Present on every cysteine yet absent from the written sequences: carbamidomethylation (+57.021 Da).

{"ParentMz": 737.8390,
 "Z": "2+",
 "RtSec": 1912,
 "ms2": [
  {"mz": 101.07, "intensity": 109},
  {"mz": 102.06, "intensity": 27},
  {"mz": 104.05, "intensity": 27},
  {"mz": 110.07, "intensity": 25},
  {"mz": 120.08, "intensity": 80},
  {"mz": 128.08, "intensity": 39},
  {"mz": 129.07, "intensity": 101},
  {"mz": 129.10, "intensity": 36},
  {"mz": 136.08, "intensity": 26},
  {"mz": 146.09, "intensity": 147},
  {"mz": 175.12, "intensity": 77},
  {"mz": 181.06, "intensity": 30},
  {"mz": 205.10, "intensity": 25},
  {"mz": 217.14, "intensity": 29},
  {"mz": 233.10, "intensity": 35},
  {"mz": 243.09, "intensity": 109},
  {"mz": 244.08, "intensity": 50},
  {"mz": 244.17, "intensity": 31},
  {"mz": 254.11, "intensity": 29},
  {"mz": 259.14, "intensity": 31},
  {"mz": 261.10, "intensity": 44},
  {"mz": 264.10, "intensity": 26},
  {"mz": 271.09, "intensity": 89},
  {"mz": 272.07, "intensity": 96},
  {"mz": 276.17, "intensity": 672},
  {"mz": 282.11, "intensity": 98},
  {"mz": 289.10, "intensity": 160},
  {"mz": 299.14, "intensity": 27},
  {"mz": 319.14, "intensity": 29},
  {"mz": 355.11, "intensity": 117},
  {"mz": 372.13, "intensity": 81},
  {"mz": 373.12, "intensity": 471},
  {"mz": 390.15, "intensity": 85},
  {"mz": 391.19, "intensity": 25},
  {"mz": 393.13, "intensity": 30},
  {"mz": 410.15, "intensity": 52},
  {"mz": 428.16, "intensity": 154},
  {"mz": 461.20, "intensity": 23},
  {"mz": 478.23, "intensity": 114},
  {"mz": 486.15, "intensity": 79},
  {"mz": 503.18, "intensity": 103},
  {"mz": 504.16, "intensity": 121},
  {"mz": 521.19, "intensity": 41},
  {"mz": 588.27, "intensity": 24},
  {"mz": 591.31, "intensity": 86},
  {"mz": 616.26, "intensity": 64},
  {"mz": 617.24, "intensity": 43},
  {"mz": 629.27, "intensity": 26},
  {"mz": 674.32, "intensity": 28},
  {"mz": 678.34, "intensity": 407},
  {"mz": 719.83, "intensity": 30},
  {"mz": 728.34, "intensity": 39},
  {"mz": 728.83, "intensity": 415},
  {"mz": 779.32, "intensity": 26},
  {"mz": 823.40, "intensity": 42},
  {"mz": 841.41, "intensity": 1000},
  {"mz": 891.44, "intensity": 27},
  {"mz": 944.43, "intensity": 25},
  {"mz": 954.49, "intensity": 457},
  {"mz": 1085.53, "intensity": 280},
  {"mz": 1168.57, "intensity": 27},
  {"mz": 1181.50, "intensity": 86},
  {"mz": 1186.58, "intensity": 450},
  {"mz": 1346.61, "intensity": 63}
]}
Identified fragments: [(175.12, "y1 +R"), (276.17, "y2 +T"), (391.19, "y3 +D"), (478.23, "y4 +S"), (591.31, "y5 +I"), (678.34, "y6 +S"), (841.41, "y7 +Y"), (954.49, "y8 +I"), (1085.53, "y9 +M"), (1186.58, "y10 +T"), (1346.61, "y11 +C"), (289.10, "b2 +QC"), (390.15, "b3 +T"), (521.19, "b4 +M"), (259.14, "y2-NH3"), (461.20, "y4-NH3"), (823.40, "y7-H2O"), (1168.57, "y10-H2O"), (271.09, "b2-H2O"), (272.07, "b2-NH3"), (372.13, "b3-H2O"), (373.12, "b3-NH3"), (503.18, "b4-H2O"), (504.16, "b4-NH3"), (616.26, "b5-H2O"), (617.24, "b5-NH3"), (779.32, "b6-H2O"), (1181.50, "b10-H2O"), (101.07, "a1"), (261.10, "a2"), (728.83, "precursor-H2O^2"), (205.10, "internal TM-CO"), (233.10, "internal TM"), (393.13, "internal CTM"), (104.05, "imm M"), (136.08, "imm Y")]
Top candidate: QCTMIYSISDTR
Est. probability: 99%
Could also be: n/a
Modified residues: only the fixed ones | Formula: C60H99N17O22S2 | Monoisotopic mass: 1473.6592 Da | Error: +2.9 ppm | Explained intensity: 80% | Backbone bonds with an ion: 11 of 11 | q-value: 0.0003 | Organism: Mus musculus | Observed mass: 1473.663 Da | Residues whose order the peaks leave open: none

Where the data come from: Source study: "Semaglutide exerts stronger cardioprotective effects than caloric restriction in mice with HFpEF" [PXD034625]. Material from Mus musculus was analysed. Experimental condition: material: blood plasma. Proteins were cut into peptides with trypsin. MS2 fragmentation method: HCD.